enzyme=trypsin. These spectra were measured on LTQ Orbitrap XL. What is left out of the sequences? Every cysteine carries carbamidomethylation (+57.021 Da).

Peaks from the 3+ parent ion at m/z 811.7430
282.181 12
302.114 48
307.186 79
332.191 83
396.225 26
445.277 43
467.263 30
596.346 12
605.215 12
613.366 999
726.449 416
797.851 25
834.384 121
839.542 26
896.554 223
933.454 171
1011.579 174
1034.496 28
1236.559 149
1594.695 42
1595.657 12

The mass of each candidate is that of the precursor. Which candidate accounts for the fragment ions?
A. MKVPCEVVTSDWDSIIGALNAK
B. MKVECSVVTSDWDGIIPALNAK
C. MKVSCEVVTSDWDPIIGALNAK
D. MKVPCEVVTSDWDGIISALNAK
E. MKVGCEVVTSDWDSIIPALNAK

B = MKVECSVVTSDWDGIIPALNAK. Totals of matched b and y ions: 2 for A, 14 for B, 8 for C, 2 for D and 8 for E.

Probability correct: 99%
Labelled peaks:
internal-IPA 282.181
internal-DW 302.114
y6^2 307.186
y3 332.191
internal-PALN 396.225
y4 445.277
internal-PALNA 467.263
y6-NH3 596.346
y6 613.366
y7 726.449
b14^2 797.851
b7 834.384
y8 839.542
y9 896.554
b8 933.454
y10 1011.579
b9 1034.496
b11 1236.559
b14 1594.695